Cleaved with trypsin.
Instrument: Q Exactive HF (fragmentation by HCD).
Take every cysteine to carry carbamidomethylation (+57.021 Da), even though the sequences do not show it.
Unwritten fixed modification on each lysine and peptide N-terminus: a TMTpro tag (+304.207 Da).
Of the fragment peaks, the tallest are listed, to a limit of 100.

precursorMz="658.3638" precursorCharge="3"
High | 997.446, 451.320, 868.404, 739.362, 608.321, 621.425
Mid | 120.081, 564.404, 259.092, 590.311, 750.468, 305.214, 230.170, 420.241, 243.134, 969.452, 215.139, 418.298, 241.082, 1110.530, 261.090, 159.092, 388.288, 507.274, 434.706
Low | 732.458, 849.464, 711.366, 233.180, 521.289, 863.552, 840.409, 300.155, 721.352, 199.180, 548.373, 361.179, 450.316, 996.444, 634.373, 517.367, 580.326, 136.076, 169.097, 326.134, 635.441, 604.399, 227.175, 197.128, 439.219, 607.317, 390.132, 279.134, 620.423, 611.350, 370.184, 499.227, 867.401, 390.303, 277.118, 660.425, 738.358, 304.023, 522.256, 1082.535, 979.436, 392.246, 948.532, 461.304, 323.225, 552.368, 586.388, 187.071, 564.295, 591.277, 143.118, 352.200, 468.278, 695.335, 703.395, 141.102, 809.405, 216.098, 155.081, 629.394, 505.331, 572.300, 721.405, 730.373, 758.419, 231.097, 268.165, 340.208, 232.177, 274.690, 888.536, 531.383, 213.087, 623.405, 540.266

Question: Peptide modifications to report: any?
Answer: Nope.

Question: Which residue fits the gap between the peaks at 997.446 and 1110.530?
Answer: Between the peaks lies a gap of 113.084, matching leucine or isoleucine (L/I), for which the residue mass is 113.084.

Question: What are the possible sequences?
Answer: DSTMEEILEGLK [99%]

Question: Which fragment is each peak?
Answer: 187.071 (internal-EG) | 199.180 (internal-IL-CO) | 215.139 (internal-EI-CO) | 227.175 (internal-IL) | 231.097 (internal-EE-CO) | 241.082 (internal-EE-H2O) | 243.134 (internal-EI) | 259.092 (internal-EE) | 261.090 (internal-ME) | 300.155 (internal-LEG) | 305.214 (tag ion) | 390.132 (internal-MEE) | 392.246 (a1) | 420.241 (b1) | 451.320 (y1) | 507.274 (b2) | 564.404 (y2) | 580.326 (a3) | 590.311 (b3-H2O) | 604.399 (y3-NH3) | 608.321 (b3) | 621.425 (y3) | 711.366 (a4) | 721.352 (b4-H2O) | 732.458 (y4-H2O) | 739.362 (b4) | 750.468 (y4) | 840.409 (a5) | 863.552 (y5) | 868.404 (b5) | 969.452 (a6) | 979.436 (b6-H2O) | 997.446 (b6) | 1082.535 (a7) | 1110.530 (b7)